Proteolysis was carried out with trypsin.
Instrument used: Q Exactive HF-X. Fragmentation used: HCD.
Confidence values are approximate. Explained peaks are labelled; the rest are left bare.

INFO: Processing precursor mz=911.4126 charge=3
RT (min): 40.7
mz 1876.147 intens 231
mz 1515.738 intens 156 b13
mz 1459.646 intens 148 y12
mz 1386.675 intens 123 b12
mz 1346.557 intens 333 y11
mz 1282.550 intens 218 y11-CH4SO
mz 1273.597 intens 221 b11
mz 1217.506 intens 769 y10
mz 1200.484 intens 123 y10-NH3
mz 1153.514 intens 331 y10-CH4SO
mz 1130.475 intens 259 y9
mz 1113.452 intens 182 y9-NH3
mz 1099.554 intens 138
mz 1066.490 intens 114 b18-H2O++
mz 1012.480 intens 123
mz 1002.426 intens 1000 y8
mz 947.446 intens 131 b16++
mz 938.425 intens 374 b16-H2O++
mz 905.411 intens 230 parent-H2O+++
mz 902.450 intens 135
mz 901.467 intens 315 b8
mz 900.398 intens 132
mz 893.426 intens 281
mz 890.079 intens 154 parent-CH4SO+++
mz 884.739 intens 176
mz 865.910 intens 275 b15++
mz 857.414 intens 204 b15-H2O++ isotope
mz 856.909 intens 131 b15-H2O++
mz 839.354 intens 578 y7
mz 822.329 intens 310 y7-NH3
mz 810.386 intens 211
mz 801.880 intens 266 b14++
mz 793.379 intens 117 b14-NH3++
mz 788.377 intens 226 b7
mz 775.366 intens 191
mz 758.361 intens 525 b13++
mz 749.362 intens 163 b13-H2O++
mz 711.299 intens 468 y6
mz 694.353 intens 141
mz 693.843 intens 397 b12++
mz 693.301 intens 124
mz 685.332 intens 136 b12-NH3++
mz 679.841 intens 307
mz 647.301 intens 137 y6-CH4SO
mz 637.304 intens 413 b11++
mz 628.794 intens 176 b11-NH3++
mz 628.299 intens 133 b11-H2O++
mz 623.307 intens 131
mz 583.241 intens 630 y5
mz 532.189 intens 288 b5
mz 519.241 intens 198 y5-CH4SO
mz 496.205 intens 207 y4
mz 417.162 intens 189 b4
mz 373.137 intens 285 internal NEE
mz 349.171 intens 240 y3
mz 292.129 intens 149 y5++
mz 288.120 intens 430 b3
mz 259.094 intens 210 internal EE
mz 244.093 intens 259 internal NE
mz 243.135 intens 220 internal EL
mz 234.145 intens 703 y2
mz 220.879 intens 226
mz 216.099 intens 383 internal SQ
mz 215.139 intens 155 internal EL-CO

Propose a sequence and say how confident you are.
TGEEDKKINEELESQYQQSM(ox)DSK
Est. probability: 99%